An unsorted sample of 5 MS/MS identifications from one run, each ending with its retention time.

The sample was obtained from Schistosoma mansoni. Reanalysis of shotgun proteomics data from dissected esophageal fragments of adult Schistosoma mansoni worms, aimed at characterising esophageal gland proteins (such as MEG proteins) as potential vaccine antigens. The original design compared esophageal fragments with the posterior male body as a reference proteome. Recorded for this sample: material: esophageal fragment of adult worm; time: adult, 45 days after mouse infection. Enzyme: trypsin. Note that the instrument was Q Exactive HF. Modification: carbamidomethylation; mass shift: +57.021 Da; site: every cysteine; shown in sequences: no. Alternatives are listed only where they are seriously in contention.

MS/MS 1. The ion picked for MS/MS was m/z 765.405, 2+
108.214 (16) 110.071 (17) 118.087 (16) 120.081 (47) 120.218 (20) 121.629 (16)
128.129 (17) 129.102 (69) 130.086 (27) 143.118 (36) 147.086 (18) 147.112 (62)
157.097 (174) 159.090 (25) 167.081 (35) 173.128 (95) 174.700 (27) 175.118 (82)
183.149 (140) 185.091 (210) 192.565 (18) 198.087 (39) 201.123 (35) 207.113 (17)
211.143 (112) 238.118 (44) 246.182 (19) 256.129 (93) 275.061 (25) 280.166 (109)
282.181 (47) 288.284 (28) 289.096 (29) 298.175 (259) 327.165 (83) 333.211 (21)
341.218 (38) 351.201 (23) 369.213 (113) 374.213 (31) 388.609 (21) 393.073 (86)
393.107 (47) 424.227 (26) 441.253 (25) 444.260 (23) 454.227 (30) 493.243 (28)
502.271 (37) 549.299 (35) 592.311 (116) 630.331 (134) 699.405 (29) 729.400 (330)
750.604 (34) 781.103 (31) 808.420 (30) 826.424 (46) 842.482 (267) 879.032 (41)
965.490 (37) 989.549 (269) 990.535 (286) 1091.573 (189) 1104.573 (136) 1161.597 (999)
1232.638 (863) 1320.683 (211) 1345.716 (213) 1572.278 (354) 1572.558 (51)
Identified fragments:
- y1 +R, 175.118
- y3 +AQ, 374.213
- y4 +Q, 502.271
- y5 +Q, 630.331
- y6 +V, 729.400
- y7 +I, 842.482
- y8 +F, 989.549
- y9 +D, 1104.573
- y10 +G, 1161.597
- y11 +A, 1232.638
- y12 +L, 1345.716
- b2 +SP, 185.091
- b3 +L, 298.175
- b4 +A, 369.213
- b2-H2O, 167.081
- b3-H2O, 280.166
- b4-H2O, 351.201
- a2, 157.097
- a4, 341.218
- internal PLA, 282.181
- internal PLAGD, 454.227
- Imm-F, 120.081
Interpretation: SPLAGDFIVQQAQR
Estimated confidence: 99%
Likely interfering peptide: LPSAATGDLIVCSVK, charge 2, m/z 765.91; its peaks: y1 147.112, b2 211.143, y2 246.182, y3 333.211, y4 493.243, y5 592.311, b9 826.424, y10 1091.573, y13 1320.683
Eluted at 53.8 min

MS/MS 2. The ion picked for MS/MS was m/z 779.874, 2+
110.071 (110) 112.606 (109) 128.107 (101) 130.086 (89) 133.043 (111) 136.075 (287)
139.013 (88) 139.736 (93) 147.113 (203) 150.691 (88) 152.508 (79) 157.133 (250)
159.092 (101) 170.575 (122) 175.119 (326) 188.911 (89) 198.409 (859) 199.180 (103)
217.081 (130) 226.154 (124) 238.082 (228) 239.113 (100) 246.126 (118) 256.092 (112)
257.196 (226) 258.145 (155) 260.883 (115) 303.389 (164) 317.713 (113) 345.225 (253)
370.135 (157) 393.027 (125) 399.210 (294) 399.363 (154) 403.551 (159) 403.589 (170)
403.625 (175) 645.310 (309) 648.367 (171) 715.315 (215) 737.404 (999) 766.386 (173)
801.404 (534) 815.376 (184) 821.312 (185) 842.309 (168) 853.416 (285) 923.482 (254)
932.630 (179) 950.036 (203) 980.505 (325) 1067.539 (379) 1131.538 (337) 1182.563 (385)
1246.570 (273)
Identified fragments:
- y1 +R, 175.119
- y3 +SH, 399.210
- y5 +M(ox)V, 645.310
- y7 +GV, 801.404
- y10 +SGW, 1131.538
- y11 +D, 1246.570
- b8, 815.376
- y7-CH4SO, 737.404
- y8-CH4SO, 923.482
- y9-CH4SO, 980.505
- y10-CH4SO, 1067.539
- y11-CH4SO, 1182.563
- a2, 157.133
- Imm-H, 110.071
- Imm-W, 159.092
Interpretation: LAQDSGWGVM(ox)VSHR
Estimated confidence: 99%
Eluted at 37.8 min

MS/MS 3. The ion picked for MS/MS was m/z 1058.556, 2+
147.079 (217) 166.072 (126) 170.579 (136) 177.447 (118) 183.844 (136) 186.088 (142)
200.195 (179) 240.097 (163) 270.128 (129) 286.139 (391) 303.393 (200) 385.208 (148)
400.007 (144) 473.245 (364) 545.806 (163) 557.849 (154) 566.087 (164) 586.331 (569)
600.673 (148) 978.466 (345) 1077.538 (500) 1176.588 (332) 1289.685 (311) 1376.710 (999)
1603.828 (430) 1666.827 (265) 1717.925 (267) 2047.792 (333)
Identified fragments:
- y4, 473.245
- y5 +L, 586.331
- y8 +NYD, 978.466
- y9 +V, 1077.538
- y10 +V, 1176.588
- y11 +L, 1289.685
- y12 +S, 1376.710
- y14 +QV, 1603.828
- b3 +GID, 286.139
- b4 +V, 385.208
Interpretation: GIDVQQVSLVVNYDLPSNR
Estimated confidence: 99%
Eluted at 68.1 min

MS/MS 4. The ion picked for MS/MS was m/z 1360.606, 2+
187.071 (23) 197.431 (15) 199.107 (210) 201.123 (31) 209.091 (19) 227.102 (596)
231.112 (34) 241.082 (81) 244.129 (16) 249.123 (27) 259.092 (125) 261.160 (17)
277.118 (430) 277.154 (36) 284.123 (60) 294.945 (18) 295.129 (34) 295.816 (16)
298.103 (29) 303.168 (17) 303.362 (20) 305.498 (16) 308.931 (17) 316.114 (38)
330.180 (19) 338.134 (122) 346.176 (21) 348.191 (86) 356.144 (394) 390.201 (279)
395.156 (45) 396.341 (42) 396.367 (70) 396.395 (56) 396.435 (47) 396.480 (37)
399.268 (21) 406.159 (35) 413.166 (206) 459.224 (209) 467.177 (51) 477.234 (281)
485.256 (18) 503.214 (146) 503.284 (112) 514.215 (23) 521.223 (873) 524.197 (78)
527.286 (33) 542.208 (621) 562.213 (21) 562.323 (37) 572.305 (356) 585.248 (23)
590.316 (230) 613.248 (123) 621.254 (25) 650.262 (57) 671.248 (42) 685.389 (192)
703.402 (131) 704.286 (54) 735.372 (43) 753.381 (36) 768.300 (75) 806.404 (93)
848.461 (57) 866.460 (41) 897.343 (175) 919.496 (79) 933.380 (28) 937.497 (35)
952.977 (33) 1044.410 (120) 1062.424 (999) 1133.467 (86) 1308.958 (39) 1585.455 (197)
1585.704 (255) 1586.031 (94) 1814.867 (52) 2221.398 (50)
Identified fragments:
- y2 +EF, 295.129
- y4 +PE, 521.223
- y5 +E, 650.262
- y9, 1062.424
- y10 +A, 1133.467
- b2 +SI, 201.123
- b3 +F, 348.191
- b4 +E, 477.234
- b5 +I, 590.316
- b6 +L, 703.402
- b7 +Y, 866.460
- b8 +A, 937.497
- y2-H2O, 277.118
- y3-H2O, 406.159
- y4-H2O, 503.214
- y9-H2O, 1044.410
- b3-H2O, 330.180
- b4-H2O, 459.224
- b5-H2O, 572.305
- b6-H2O, 685.389
- b7-H2O, 848.461
- b8-H2O, 919.496
- a5, 562.323
- internal EG, 187.071
- internal PE-CO, 199.107
- internal PE-H2O, 209.091
- internal PE, 227.102
- internal FT-H2O, 231.112
- internal EE-H2O, 241.082
- internal FT, 249.123
- internal EE, 259.092
- internal IF, 261.160
- internal LY, 277.154
- internal PEG, 284.123
- internal EGE-H2O, 298.103
- internal EGE, 316.114
- internal EEP-H2O, 338.134
- internal EEP, 356.144
- internal IFE, 390.201
- internal PEGE, 413.166
- internal IFEI, 503.284
- internal PEGEE, 542.208
Interpretation: SIFEILYATEDGFTAPEGEEPEEF
Estimated confidence: 99%
Eluted at 99.7 min

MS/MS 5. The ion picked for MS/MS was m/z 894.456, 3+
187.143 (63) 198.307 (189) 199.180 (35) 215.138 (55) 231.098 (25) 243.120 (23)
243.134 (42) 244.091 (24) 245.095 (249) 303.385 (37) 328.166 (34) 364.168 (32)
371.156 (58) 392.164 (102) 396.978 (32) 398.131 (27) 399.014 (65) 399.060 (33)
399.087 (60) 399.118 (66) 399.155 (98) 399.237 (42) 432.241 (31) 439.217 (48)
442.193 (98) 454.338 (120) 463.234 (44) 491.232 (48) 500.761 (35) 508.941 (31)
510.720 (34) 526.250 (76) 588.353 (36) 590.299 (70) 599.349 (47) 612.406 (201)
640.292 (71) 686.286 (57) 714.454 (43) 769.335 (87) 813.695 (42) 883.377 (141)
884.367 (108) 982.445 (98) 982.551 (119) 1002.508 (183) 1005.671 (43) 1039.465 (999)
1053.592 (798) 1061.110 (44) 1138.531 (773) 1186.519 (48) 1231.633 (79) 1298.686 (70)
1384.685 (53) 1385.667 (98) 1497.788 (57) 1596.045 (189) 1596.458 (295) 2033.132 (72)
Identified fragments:
- y3 +YEK, 439.217
- y4 +S, 526.250
- y5 +N, 640.292
- y6 +E, 769.335
- y7 +N, 883.377
- y7(2+), 442.193
- y8 +V, 982.445
- y9 +G, 1039.465
- y10 +V, 1138.531
- b4, 454.338
- b6 +SA, 612.406
- b10, 982.551
- b11 +A, 1053.592
- internal NE, 244.091
- internal PM(ox), 245.095
- internal PSAD, 371.156
- internal PM(ox)F, 392.164
- internal PM(ox)FV, 491.232
- internal PM(ox)FVV, 590.299
Interpretation: KVIISAPSADAPM(ox)FVVGVNENSYEK
Estimated confidence: 99%
Eluted at 59.7 min